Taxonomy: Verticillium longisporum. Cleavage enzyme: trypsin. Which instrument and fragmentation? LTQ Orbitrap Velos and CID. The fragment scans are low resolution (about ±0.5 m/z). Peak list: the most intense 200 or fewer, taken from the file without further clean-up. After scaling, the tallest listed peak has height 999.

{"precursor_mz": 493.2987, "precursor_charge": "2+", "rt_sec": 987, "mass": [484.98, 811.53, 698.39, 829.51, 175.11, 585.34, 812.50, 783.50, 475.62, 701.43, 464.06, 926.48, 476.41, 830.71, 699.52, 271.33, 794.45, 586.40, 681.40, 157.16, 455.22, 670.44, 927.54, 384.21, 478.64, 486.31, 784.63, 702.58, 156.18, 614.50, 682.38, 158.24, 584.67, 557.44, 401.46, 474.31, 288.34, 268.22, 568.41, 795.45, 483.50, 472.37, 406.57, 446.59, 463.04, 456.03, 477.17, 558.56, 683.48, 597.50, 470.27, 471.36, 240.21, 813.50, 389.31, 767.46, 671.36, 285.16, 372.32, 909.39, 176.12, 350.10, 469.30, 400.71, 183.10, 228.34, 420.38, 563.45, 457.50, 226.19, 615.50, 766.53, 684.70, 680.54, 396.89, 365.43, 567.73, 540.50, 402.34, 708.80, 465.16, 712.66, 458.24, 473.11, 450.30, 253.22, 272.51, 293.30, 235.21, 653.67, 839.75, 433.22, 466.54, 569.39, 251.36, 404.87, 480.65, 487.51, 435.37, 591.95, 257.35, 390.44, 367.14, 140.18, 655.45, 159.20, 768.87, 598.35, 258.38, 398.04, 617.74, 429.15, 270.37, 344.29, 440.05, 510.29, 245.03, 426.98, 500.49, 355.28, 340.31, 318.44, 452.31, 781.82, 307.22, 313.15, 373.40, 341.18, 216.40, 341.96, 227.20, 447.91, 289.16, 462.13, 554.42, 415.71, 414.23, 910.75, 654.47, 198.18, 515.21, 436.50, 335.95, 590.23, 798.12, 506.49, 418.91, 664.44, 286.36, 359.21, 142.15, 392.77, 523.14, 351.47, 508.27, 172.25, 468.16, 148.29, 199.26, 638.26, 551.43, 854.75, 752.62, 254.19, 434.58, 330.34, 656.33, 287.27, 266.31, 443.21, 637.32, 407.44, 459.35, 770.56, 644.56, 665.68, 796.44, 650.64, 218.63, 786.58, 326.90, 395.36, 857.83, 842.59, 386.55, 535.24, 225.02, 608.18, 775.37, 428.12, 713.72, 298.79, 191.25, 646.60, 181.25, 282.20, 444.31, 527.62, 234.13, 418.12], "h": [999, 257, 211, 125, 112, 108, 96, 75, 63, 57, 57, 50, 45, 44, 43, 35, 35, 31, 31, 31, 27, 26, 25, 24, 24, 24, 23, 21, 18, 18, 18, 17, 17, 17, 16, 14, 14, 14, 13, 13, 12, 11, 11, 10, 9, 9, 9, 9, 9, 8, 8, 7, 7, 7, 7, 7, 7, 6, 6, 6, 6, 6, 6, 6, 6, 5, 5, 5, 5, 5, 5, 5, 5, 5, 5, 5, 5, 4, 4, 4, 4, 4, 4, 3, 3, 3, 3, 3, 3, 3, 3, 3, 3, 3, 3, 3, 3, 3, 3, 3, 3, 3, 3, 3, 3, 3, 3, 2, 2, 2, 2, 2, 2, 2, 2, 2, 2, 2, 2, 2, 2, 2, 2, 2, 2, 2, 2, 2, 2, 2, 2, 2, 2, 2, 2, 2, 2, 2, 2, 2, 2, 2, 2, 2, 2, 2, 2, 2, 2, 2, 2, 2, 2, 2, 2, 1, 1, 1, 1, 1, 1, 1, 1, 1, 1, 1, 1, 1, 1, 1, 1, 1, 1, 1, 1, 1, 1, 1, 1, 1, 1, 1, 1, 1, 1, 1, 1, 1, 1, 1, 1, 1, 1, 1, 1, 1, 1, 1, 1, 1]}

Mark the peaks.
[(175.11, "y1"), (701.43, "y6"), (829.51, "y7"), (486.31, "b4"), (585.34, "b5"), (698.39, "b6"), (811.53, "b7"), (157.16, "y1-H2O"), (271.33, "y2-NH3"), (384.21, "y3-NH3"), (681.40, "b6-NH3"), (794.45, "b7-NH3"), (670.44, "a6"), (783.50, "a7"), (487.51, "b4 isotope"), (586.40, "b5 isotope"), (682.38, "b6-NH3 isotope"), (699.52, "b6 isotope"), (702.58, "y6 isotope"), (795.45, "b7-NH3 isotope"), (830.71, "y7 isotope")]

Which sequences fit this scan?
RQSNVILR - firm

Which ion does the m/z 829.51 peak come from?
What appears at m/z 829.51 is y7, namely the last 7 residues (QSNVILR), charge 1+.